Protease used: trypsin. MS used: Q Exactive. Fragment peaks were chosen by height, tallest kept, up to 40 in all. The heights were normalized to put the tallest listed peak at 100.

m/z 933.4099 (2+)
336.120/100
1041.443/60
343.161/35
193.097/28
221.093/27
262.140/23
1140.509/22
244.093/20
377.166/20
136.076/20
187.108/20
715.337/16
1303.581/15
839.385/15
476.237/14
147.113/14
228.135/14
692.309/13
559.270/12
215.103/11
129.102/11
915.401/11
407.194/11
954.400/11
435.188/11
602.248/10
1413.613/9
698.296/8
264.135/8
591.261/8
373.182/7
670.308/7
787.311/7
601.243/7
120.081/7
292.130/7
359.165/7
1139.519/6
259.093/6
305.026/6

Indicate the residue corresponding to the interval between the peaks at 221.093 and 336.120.
The gap comes to 115.027. The residue that fits is aspartate (D), residue mass 115.027.

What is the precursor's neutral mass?
The value is 1864.805 Da, the product of (m/z − 1.00728) and 2.

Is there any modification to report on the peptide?
Yes. On the peptide: deamidation on N9.

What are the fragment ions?
120.08 = F immonium, 129.10 = y1-H2O, 136.08 = Y immonium, 147.11 = y1, 187.11 = VS internal, 193.10 = a2, 215.10 = DV internal, 221.09 = b2, 228.14 = VQ internal, 262.14 = y2, 264.14 = QY-CO internal, 292.13 = QY internal, 336.12 = b3, 343.16 = DVQ internal, 377.17 = y3, 407.19 = a4, 435.19 = b4, 476.24 = y4, 591.26 = y5, 692.31 = y6, 839.39 = y7, 954.40 = y8, 1041.44 = y9, 1140.51 = y10, 1303.58 = y11, 1413.61 = y12-H2O

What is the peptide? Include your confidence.
1) GYDVQYVSN[Deamidated]FTDVDDK - 0.99

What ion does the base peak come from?
m/z 336.120 is labelled b3, which refers to the first 3 residues (GYD), charge 1+.

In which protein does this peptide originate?
Cysteine--tRNA ligase (cysS, Q06752), residues 59 to 74.

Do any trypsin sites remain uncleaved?
The peptide contains none.

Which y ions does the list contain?
y1, y2, y3, y4, y5, y6, y7, y8, y9, y10 and y11.